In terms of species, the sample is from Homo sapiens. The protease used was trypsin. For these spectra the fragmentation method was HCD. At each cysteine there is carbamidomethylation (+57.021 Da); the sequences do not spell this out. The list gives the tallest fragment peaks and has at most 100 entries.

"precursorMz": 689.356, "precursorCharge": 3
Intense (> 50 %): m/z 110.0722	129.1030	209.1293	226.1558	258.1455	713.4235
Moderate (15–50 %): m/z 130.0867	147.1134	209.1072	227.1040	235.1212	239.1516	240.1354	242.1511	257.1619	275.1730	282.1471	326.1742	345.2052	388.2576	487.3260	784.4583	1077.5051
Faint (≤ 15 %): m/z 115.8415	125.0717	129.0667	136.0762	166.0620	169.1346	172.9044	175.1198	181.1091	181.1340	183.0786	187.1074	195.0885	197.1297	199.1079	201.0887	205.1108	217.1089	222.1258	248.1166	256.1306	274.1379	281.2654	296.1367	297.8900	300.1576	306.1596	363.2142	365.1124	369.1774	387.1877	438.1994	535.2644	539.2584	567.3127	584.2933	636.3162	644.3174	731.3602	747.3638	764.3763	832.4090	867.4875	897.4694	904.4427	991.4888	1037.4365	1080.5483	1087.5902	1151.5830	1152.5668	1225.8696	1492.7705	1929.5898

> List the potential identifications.
KPHASVGTHGYM[Oxidation]APEVLQK (0.99)

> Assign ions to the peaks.
y1+ 147.1134, y2+ 275.1730, y3+ 388.2576, y4+ 487.3260, y6+ 713.4235, y7+ 784.4583, y10+ 1151.5830, b2+ 226.1558, b3+ 363.2142, y1-H2O+ 129.1030, y1-NH3+ 130.0867, y2-H2O+ 257.1619, y2-NH3+ 258.1455, y10-CH4SO+ 1087.5902, y11-NH3++ 636.3162, b2-NH3+ 209.1293, b3-H2O+ 345.2052, b9-H2O+ 897.4694, SV internal 187.1074, HG internal 195.0885, PE-CO internal 199.1079, PE internal 227.1040, PH internal 235.1212, LQ internal 242.1511, HAS internal 296.1367, PHA internal 306.1596, PEV internal 326.1742, PEVLQ internal 567.3127, imm(H) 110.0722, imm(Y) 136.0762

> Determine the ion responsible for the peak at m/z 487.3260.
The signal at m/z 487.3260 corresponds to y4+, namely the last 4 residues (VLQK), charge 1+.

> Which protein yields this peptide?
Beta-adrenergic receptor kinase 1 (GRK2, P25098), residues 346 to 364; the same sequence is also encoded elsewhere (other genes: 1).

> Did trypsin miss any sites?
No missed sites.